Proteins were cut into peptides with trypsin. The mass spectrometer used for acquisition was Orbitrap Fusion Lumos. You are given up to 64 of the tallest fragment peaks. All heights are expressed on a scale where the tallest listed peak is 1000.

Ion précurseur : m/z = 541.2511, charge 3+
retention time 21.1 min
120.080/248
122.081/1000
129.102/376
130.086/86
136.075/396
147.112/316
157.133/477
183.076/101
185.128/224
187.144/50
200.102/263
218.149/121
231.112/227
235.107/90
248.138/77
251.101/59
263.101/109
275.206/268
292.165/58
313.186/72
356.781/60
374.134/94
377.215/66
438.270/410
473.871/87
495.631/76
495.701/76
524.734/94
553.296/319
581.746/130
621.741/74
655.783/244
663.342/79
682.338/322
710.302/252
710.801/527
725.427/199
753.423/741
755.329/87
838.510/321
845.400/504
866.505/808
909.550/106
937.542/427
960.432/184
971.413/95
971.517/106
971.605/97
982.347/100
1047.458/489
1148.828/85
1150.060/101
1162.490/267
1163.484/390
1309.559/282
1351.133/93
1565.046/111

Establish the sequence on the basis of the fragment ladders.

Given a precursor m/z of 541.2511 and a charge of 3+, the neutral mass equals 1620.731 Da.

Beginning at water plus a proton (19.018), read the y ions from the C-terminus:
y1 147.112: +128.094 = K
y2 275.206: +128.094 = K
y3 438.270: +163.064 = Y
y4 553.296: +115.026 = D
y5 682.338: +129.042 = E
y6 845.400: +163.062 = Y
y7 960.432: +115.032 = D
y8 1047.458: +87.026 = S
y9 1162.490: +115.032 = D
y10 1309.559: +147.069 = F
The gap from the last y ion to the whole peptide (MH+) is 312.18, which corresponds to a gap (residues unknown)

b ions in order from the N-terminus, measured from a proton (1.007):
b2 185.128: +184.121 = a gap that may be A + L/I (this step gives no order)
b3 313.186: +128.058 = Q

Together the steps give [184.121 Da]QFDSDYEDYKK, with each open stretch written as its mass.

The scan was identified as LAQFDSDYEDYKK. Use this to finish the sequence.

LA weighs 184.121, for the gap of 184.121.
Total: 1620.731 Da calculated, 1620.731 Da from the precursor.

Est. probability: 0.99
Assigned peaks:
immonium F 120.080
y1-H2O 129.102
y1-NH3 130.086
immonium Y 136.075
y1 147.112
a2 157.133
b2 185.128
int. AQ 200.102
int. FD-CO 235.107
int. FD 263.101
y2 275.206
int. YK 292.165
b3 313.186
y3 438.270
y4 553.296
y9^2+ 581.746
y5 682.338
y11-H2O^2+ 710.302
y11-NH3^2+ 710.801
y6 845.400
y7 960.432
y8 1047.458
y9 1162.490
y10 1309.559